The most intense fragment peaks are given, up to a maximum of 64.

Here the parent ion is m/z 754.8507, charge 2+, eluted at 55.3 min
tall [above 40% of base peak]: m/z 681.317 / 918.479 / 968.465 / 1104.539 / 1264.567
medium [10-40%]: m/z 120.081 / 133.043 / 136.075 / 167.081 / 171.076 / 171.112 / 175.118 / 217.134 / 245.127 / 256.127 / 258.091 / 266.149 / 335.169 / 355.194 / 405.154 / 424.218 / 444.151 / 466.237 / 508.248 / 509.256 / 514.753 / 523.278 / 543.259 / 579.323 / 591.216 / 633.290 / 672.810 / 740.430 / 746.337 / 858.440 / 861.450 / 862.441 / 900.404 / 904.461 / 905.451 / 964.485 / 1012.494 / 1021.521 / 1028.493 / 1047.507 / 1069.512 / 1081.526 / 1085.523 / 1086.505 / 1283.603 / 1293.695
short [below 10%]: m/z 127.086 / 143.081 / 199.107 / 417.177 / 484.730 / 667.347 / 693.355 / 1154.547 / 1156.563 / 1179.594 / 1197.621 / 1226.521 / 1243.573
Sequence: FPC(+57.02)GEGPANLSGFR
Probability correct: 99%
PTMs: carbamidomethylation on C3
Chemical formula: C66H97N19O20S
Bond coverage: 10 of 13
Taxon: Rattus norvegicus
Residues whose order the peaks leave open: P7-A8, S11-F13
Ion assignments:
y1: 175.118
y4: 466.237
y5: 579.323
y6: 693.355
y8: 861.450
y9: 918.479
y10: 1047.507
y11: 1104.539
y12: 1264.567
y13^2+: 681.317
b2: 245.127
b3: 405.154
b5: 591.216
y11-H2O: 1086.505
y13-NH3^2+: 672.810
a2: 217.134
precursor-NH3^2+: 746.337
int(PC(+57.02)): 258.091
int(PC(+57.02)GE): 444.151
Imm-F: 120.081
Imm-C(cam): 133.043

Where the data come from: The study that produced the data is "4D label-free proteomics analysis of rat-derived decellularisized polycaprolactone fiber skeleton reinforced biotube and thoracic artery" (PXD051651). This one is from Rattus norvegicus. Protease: trypsin. Spectra were acquired by HCD fragmentation; the instrument was Orbitrap Fusion.